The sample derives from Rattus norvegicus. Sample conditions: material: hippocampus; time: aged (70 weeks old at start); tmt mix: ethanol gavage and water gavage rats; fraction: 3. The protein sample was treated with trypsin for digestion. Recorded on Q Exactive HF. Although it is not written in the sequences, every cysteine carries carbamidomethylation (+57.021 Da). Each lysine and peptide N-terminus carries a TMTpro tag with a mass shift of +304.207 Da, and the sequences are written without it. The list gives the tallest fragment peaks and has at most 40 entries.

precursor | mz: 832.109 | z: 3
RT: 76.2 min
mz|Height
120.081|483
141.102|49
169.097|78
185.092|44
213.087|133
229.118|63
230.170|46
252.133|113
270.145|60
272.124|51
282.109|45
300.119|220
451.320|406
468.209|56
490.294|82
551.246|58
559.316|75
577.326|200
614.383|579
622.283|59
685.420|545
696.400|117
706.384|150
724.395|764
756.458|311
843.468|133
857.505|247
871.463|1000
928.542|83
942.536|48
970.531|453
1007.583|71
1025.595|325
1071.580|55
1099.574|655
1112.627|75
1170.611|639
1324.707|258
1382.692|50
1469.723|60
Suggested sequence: GQSFFVEAPDSPATAAYK - confident, 99%
Modified residues: only the fixed ones
Bond coverage: 15 of 17
Protein match: Cytosolic Fe-S cluster assembly factor NUBP1 (Nubp1, Q5I0L4)
Order not fixed by the main ion series: G1-Q2, P9-D10
Identified fragments: 120.08 imm. F, 141.10 int AP-28, 169.10 int AP, 185.09 int SP, 213.09 int PD, 229.12 int VE, 252.13 int PAT-18, 270.15 int PAT, 282.11 int PDS-18, 300.12 int PDS, 451.32 y1, 468.21 int PDSPA, 490.29 b2, 559.32 b3-18, 577.33 b3, 614.38 y2, 685.42 y3, 696.40 a4, 706.38 b4-18, 724.40 b4, 756.46 y4, 843.47 a5, 857.51 y5, 871.46 b5, 928.54 y6, 942.54 a6, 970.53 b6, 1007.58 y7-18, 1025.60 y7, 1071.58 a7, 1099.57 b7, 1112.63 y8, 1170.61 b8, 1324.71 y10, 1382.69 b10, 1469.72 b11